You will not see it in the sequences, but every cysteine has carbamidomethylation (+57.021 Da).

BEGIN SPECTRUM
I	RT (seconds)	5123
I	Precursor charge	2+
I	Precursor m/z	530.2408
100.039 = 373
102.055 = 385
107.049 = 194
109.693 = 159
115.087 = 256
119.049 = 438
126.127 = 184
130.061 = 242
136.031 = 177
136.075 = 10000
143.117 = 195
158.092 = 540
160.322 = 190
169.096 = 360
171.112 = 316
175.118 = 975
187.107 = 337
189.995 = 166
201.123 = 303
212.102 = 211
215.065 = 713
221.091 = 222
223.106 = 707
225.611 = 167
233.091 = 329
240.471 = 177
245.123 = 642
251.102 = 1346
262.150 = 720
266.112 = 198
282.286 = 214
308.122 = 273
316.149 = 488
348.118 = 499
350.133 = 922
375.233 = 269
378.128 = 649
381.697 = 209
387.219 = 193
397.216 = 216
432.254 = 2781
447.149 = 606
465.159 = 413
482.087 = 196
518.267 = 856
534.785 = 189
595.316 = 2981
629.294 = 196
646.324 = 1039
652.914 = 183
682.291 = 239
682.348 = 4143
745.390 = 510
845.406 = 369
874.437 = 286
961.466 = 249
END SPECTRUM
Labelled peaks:
175.118  y1 +R
262.150  y2 +S
375.233  y3 +L
432.254  y4 +G
595.316  y5 +Y
682.348  y6 +S
845.406  y7 +Y
100.039  b1 +(ac)-G
215.065  b2 +D
378.128  b3 +Y
465.159  b4 +S
158.092  y1-NH3
245.123  y2-NH3
447.149  b4-H2O
350.133  a3
143.117  internal GL-CO
171.112  internal GL
201.123  internal LS
221.091  internal YG
223.106  internal YS-CO
233.091  internal YS-H2O
251.102  internal YS
308.122  internal SYG
136.075  Y immonium
Best hit: (ac)-GDYSYGLSR [firm]
PTMs: acetylation on the N-terminus; Molecular formula: C46H66N12O17; Monoisotopic mass: 1058.4669 Da; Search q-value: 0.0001; Organism: Brugia malayi; Observed mass: 1058.467 Da
Likely co-fragmented peptide: VSEVQGTANR (2+), giving b2 187.107, b3 316.149, y5 518.267, y6 646.324, y7 745.390, y8 874.437, y9 961.466

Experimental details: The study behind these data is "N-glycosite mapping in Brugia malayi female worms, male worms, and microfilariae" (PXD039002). Sample source (organism): Brugia malayi. Sample details: material: whole worms; time: adult male; treatment: PNGase F deglycosylation in 18O water; extract: total tryptic peptides (no enrichment). The digestion used trypsin. Acquisition instrument: Q Exactive.